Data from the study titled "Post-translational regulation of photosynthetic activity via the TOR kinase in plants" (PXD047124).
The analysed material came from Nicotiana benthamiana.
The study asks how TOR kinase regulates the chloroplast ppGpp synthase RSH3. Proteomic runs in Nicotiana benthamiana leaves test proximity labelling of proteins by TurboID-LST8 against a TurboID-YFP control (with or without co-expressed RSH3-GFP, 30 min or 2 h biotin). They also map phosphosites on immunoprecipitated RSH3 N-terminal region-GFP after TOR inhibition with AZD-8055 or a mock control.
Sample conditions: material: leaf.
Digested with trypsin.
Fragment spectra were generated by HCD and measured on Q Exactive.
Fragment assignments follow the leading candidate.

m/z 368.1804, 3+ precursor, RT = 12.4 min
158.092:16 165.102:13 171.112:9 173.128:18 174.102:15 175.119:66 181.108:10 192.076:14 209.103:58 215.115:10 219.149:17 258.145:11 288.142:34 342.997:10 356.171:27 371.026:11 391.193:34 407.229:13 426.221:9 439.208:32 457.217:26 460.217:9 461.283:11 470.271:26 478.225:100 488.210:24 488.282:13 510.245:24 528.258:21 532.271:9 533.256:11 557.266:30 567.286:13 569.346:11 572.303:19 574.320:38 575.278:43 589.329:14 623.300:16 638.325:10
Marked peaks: 175.12 is y1 +R, 391.19 is y3 +SE, 478.23 is y4 +S, 575.28 is y5 +P, 288.14 is y5++, 209.10 is b2 +AH, 356.17 is b3 +F, 457.22 is b4 +T, 528.26 is b5 +A, 158.09 is y1-NH3, 460.22 is y4-H2O, 557.27 is y5-H2O, 439.21 is b4-H2O, 510.25 is b5-H2O, 181.11 is a2
Ranked matches: {"AHFTAPSSER": "99%"}
PTMs: none
Calculated monoisotopic mass: 1101.5203 Da
Matched intensity: 59%
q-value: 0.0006